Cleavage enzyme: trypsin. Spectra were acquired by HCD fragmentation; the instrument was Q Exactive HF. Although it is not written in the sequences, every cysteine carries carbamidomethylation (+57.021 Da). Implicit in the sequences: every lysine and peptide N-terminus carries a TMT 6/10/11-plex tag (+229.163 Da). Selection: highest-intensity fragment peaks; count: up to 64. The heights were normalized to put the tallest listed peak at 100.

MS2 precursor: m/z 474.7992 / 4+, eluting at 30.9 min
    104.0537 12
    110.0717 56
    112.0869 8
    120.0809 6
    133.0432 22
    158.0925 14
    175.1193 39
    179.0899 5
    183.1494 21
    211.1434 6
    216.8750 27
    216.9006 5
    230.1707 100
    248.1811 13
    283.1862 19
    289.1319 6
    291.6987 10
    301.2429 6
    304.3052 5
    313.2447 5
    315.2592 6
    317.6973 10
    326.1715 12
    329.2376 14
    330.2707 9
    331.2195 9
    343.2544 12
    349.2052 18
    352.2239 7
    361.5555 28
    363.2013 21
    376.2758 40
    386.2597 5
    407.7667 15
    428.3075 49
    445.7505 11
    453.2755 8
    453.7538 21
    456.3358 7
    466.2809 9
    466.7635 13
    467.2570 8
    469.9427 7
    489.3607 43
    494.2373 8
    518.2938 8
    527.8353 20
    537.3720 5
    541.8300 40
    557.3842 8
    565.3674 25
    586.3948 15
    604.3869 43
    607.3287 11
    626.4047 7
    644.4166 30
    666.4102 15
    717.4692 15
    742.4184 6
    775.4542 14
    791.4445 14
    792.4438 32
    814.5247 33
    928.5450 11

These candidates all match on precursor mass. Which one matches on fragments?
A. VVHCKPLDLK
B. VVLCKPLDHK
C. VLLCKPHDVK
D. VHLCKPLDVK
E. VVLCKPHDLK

VVHCKPLDLK, labeled A. Totals of matched b and y ions: 16 for A, 3 for B, 2 for C, 2 for D and 6 for E.

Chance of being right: 0.99
Annotation:
110.0717	Imm-H
133.0432	Imm-C(cam)
183.1494	int PL-28
211.1434	int PL
230.1707	tag ion
283.1862	b3(2+)
301.2429	a1
326.1715	int PLD
329.2376	b1
361.5555	b5(3+)
363.2013	b4(2+)
376.2758	y1
407.7667	y5(2+)
428.3075	b2
469.9427	b8(3+)
489.3607	y2
518.2938	int CK
537.3720	a3
541.8300	b5(2+)
565.3674	b3
586.3948	y6(2+)
604.3869	y3
666.4102	y7(2+)
717.4692	y4
814.5247	y5